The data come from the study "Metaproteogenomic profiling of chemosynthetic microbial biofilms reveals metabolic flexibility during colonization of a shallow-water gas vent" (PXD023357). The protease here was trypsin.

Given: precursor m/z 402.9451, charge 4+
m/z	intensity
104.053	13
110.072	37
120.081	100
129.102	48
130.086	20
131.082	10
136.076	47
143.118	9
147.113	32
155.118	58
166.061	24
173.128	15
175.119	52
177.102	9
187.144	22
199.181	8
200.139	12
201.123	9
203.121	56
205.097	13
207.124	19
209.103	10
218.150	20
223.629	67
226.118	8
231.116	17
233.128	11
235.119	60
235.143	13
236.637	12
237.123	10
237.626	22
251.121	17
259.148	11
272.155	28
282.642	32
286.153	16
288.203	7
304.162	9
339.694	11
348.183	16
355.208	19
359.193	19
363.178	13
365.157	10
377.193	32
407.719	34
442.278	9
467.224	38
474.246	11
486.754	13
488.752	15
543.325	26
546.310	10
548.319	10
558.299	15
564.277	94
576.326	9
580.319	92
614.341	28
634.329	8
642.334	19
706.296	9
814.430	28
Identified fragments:
m/z 147.11: y1 +K
m/z 218.15: y2 +A
m/z 355.21: y3 +H
m/z 580.32: y5 +PQ
m/z 359.19: y6 2+ +H
m/z 814.43: y7 +P
m/z 407.72: y7 2+
m/z 486.75: y9 2+ +SA
m/z 363.18: y10 3+ +D
m/z 231.12: b2 +VM
m/z 129.10: y1-H2O
m/z 130.09: y1-NH3
m/z 200.14: y2-H2O
m/z 201.12: y2-NH3
m/z 203.12: a2
m/z 104.05: Imm-M
m/z 110.07: Imm-H
m/z 120.08: Imm-F
Putative peptide: VMFGSDSAPHPQHAK, 0.99
Modifications: none | Monoisotopic mass: 1607.7515 Da | Mass error: -0.1 ppm | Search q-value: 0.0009 | Measured neutral mass: 1607.751 Da | Order not shown by the fragments: V1-M2, F3-S5, S7-A8, P11-Q12